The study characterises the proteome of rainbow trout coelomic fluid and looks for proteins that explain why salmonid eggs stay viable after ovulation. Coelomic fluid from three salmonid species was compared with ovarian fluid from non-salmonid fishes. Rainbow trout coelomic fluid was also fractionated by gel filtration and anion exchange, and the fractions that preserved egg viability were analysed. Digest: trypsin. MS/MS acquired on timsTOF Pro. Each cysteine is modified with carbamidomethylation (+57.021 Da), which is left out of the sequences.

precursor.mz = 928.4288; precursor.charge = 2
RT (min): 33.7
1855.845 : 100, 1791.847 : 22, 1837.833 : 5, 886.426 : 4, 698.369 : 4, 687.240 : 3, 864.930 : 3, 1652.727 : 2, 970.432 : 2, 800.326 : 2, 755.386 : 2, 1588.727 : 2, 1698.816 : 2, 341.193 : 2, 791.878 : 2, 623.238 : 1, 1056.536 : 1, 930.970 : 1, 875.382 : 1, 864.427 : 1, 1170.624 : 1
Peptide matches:
1. SADM[Oxidation]EHLGIMGPM[Oxidation]IHGK (0.90)
Formula: C77H126N22O25S3
Calculated monoisotopic mass: 1854.8427 Da
Precursor mass error: +0.2 ppm
Share of listed intensity explained: 78%
Bonds covered: 8 of 16
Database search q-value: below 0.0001
Fragment annotation: y3 at 341.193 | b6-CH4SO at 623.238 | b6 at 687.240 | y6 at 698.369 | y7 at 755.386 | y14++ at 791.878 | b7 at 800.326 | y8 at 886.426 | b9 at 970.432 | y10 at 1056.536 | b15-CH4SO at 1588.727 | b15 at 1652.727 | p at 1855.845